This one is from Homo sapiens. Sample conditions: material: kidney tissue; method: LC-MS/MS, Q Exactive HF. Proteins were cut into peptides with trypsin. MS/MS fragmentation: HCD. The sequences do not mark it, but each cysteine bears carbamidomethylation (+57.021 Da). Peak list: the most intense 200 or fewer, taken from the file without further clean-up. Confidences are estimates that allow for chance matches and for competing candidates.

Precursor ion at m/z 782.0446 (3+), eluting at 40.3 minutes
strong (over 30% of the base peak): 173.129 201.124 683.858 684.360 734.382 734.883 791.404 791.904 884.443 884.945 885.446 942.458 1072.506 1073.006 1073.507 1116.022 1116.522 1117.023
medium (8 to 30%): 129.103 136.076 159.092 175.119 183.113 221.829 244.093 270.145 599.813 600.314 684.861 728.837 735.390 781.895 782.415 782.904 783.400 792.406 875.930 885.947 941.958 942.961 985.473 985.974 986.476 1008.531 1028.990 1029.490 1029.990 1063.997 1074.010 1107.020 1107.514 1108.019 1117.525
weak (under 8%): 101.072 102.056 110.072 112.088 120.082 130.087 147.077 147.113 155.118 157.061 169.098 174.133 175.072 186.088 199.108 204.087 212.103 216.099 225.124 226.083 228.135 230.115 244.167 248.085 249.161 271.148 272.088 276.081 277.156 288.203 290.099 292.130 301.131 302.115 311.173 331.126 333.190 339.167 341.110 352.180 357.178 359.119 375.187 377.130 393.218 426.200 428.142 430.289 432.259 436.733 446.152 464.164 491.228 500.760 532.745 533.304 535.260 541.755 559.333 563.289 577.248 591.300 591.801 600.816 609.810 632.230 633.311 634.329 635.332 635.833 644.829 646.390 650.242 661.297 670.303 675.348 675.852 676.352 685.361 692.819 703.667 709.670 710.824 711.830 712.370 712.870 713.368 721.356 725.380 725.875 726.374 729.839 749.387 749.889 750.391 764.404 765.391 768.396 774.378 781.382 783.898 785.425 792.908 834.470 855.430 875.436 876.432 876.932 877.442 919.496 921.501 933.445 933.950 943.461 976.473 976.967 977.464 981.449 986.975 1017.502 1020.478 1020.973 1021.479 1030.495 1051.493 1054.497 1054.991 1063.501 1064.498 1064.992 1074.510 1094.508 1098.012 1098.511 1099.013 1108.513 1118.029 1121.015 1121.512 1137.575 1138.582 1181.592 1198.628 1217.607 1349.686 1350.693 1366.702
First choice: ISSSSDWNTPAPTQSPEEVRR
Estimated confidence: 99%
Modifications: none; Monoisotopic mass: 2343.1091 Da; Mass error: +1.2 ppm; Protein: Transmembrane protein 176A (TMEM176A, Q96HP8)
Peak annotations: 101.072 (imm. Q) | 102.056 (imm. E) | 112.088 (imm. R-NH3) | 147.077 (internal SS-CO) | 157.061 (internal SS-H2O) | 159.092 (imm. W) | 169.098 (internal PA) | 173.129 (a2) | 174.133 (a2 isotope) | 175.072 (internal SS) | 175.119 (y1) | 183.113 (b2-H2O) | 199.108 (internal TP) | 201.124 (b2) | 212.103 (internal TQ-H2O) | 216.099 (internal NT) | 230.115 (internal TQ) | 270.145 (b3-H2O) | 271.148 (b3-H2O isotope) | 272.088 (internal SSD-H2O) | 290.099 (internal SSD) | 301.131 (internal WN) | 302.115 (internal DW) | 357.178 (b4-H2O) | 375.187 (b4) | 377.130 (internal SSSD) | 393.218 (y6++) | 430.289 (y3) | 436.733 (y7++) | 500.760 (y8++) | 559.333 (y4) | 577.248 (b6) | 591.300 (y10-NH3++) | 591.801 (y10-NH3++ isotope) | 599.813 (y10++) | 600.314 (y10++ isotope) | 600.816 (y10++ 2nd isotope) | 635.332 (y11++) | 635.833 (y11++ isotope) | 675.348 (y12-NH3++) | 675.852 (y12-NH3++ isotope) | 676.352 (y12-NH3++ 2nd isotope) | 683.858 (y12++) | 684.360 (y12++ isotope) | 684.861 (y12++ 2nd isotope) | 685.361 (y12++ 3rd isotope) | 725.380 (y13-H2O++) | 725.875 (y13-NH3++) | 726.374 (y13-NH3++ isotope) | 734.382 (y13++) | 734.883 (y13++ isotope) | 735.390 (y13++ 2nd isotope) | 768.396 (y6-NH3) | 785.425 (y6) | 791.404 (y14++) | 791.904 (y14++ isotope) | 792.406 (y14++ 2nd isotope) | 792.908 (y14++ 3rd isotope) | 855.430 (y7-NH3) | 875.436 (y15-H2O++) | 875.930 (y15-NH3++) | 876.432 (y15-NH3++ isotope) | 876.932 (y15-NH3++ 2nd isotope) | 877.442 (y15-NH3++ 3rd isotope) | 884.443 (y15++) | 884.945 (y15++ isotope) | 885.446 (y15++ 2nd isotope) | 885.947 (y15++ 3rd isotope) | 933.445 (y16-NH3++) | 933.950 (y16-NH3++ isotope) | 941.958 (y16++) | 942.458 (y16++ isotope) | 942.961 (y16++ 2nd isotope) | 943.461 (y16++ 3rd isotope) | 976.473 (y17-H2O++) | 976.967 (y17-NH3++) | 977.464 (y17-NH3++ isotope) | 985.473 (y17++) | 985.974 (y17++ isotope) | 986.476 (y17++ 2nd isotope) | 986.975 (y17++ 3rd isotope) | 1020.478 (y18-NH3++) | 1020.973 (y18-NH3++ isotope) | 1021.479 (y18-NH3++ 2nd isotope) | 1028.990 (y18++) | 1029.490 (y18++ isotope) | 1029.990 (y18++ 2nd isotope) | 1030.495 (y18++ 3rd isotope) | 1063.501 (y19-H2O++) | 1063.997 (y19-NH3++) | 1064.498 (y19-NH3++ isotope) | 1064.992 (y19-NH3++ 2nd isotope) | 1072.506 (y19++) | 1073.006 (y19++ isotope) | 1073.507 (y19++ 2nd isotope) | 1074.010 (y19++ 3rd isotope) | 1107.020 (y20-H2O++) | 1107.514 (y20-NH3++) | 1108.019 (y20-NH3++ isotope) | 1108.513 (y20-NH3++ 2nd isotope) | 1116.022 (y20++) | 1116.522 (y20++ isotope) | 1117.023 (y20++ 2nd isotope) | 1117.525 (y20++ 3rd isotope) | 1181.592 (y10-NH3) | 1198.628 (y10) | 1349.686 (y12-NH3) | 1350.693 (y12-NH3 isotope) | 1366.702 (y12)